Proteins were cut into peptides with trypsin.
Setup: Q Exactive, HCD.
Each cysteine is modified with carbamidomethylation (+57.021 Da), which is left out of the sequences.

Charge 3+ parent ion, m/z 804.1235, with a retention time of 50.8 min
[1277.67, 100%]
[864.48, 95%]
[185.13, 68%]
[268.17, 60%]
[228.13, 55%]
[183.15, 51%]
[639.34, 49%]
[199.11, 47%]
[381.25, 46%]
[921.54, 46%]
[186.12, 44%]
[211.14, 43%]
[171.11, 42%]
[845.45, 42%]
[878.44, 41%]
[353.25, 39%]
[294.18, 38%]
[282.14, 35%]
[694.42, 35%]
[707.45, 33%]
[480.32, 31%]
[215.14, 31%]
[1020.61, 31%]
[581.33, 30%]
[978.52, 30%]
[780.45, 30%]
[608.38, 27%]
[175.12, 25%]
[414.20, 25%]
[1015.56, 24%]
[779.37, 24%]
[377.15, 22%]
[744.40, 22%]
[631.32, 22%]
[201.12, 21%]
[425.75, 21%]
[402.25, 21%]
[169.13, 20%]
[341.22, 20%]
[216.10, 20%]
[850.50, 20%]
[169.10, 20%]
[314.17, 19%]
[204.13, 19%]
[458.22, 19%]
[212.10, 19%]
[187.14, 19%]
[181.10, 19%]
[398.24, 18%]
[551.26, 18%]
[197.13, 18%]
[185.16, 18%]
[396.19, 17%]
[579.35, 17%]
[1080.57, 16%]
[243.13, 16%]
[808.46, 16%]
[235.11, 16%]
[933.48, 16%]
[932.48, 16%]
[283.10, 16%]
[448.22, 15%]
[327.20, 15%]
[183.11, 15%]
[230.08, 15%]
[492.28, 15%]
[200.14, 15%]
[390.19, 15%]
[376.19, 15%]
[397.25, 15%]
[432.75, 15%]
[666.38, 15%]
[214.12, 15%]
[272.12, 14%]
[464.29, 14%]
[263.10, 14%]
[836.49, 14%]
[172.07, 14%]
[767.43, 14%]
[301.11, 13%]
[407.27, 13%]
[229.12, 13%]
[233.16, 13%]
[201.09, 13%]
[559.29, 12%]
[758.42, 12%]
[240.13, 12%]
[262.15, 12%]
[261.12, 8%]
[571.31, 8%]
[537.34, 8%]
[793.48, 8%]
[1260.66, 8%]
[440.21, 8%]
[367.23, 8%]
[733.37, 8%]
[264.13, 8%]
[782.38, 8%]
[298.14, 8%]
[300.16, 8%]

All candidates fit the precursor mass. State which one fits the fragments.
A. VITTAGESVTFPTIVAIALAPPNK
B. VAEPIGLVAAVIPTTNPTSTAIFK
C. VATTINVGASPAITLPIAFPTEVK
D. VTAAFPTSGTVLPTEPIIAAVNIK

B - VAEPIGLVAAVIPTTNPTSTAIFK. Counting the matched b and y ions gives 1 for A, 16 for B, 1 for C and 2 for D.

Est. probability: 99%
Assigned peaks:
| m/z | ion |
|---|---|
| 171.11 | b2 |
| 204.13 | y3(2+) |
| 268.17 | internal PIG |
| 282.14 | b3-18 |
| 294.18 | y2 |
| 298.14 | internal AEP |
| 300.16 | b3 |
| 341.22 | internal GLVA |
| 381.25 | internal PIGL |
| 407.27 | y3 |
| 414.20 | internal PTTN |
| 432.75 | y8(2+) |
| 458.22 | internal PTSTA |
| 480.32 | internal PIGLV |
| 492.28 | b5-18 |
| 571.31 | internal PTSTAI |
| 579.35 | y5 |
| 639.34 | y12(2+) |
| 666.38 | y6 |
| 767.43 | y7 |
| 850.50 | b9 |
| 864.48 | y8 |
| 921.54 | b10 |
| 978.52 | y9 |
| 1020.61 | b11 |
| 1277.67 | y12 |